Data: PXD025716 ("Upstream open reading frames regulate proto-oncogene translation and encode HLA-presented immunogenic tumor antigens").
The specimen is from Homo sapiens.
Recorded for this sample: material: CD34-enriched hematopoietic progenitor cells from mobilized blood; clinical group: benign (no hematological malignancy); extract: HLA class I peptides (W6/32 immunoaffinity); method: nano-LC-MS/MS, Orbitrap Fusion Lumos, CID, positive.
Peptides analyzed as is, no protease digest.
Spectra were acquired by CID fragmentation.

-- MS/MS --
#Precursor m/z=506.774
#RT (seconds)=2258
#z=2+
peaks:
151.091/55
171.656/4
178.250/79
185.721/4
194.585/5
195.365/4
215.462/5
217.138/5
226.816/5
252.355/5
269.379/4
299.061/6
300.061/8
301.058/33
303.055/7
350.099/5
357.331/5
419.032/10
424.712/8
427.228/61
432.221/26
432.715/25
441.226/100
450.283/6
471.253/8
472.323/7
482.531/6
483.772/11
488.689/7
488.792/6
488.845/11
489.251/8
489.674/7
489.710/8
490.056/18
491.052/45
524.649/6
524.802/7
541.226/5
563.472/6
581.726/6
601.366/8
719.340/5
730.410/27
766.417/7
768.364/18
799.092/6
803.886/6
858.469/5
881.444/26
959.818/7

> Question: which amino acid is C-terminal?
Leucine or isoleucine, L/I.

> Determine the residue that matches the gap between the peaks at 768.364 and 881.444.
Measured gap 113.080 versus residue mass 113.084: a match to leucine or isoleucine (L/I).

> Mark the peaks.
ion	m/z
b8-H2O++	432.221
b8-NH3++	432.715
b8++	441.226
y4	472.323
b5	541.226
y5	601.366
y6	730.410
b7	768.364
y7	858.469
b8	881.444

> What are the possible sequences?
GPQEERALL, 99%